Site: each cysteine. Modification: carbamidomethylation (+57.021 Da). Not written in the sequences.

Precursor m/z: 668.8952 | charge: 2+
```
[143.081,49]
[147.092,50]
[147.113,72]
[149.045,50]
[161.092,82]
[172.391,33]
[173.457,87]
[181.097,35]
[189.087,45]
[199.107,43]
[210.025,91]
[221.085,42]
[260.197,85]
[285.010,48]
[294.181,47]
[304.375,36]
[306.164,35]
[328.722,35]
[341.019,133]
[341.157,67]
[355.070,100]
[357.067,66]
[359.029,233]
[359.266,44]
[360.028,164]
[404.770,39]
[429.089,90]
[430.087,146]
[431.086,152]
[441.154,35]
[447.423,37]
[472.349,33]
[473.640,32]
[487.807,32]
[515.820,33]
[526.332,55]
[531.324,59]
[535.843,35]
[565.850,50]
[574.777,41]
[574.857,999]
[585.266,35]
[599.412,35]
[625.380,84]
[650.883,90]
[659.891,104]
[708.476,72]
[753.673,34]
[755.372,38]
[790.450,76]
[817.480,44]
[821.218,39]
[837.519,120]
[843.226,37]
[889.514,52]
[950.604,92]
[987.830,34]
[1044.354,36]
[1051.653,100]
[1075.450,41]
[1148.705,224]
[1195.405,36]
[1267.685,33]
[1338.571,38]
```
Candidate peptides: {"STPTIEHVLVIK": 0.99}
Monoisotopic mass: 1335.7762 Da | Error: -0.3 ppm | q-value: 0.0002 | Source protein: Acetate--CoA ligase (acs, A0A916NZ73) | Location: 205-216 | Organism: Dehalococcoides mccartyi | Observed mass: 1335.776 Da | Stretches of unproven order: H7-V8
Ions assigned:
147.113	y1
161.092	a2
181.097	TP-18 internal
189.087	b2
199.107	TP internal
260.197	y2
359.266	y3
472.349	y4
526.332	y9(2+)
565.850	y10-18(2+)
574.857	y10(2+)
625.380	y11(2+)
659.891	p-18(2+)
708.476	y6
837.519	y7
950.604	y8
1051.653	y9
1148.705	y10

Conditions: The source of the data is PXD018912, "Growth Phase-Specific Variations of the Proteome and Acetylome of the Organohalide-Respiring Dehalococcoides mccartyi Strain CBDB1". The sample under study is from Dehalococcoides mccartyi CBDB1. Sample details: strain: CBDB1; material: cells; medium: carbonate-buffered synthetic medium with acetate, hydrogen and 1,2,3-trichlorobenzene. Cleavage enzyme: trypsin.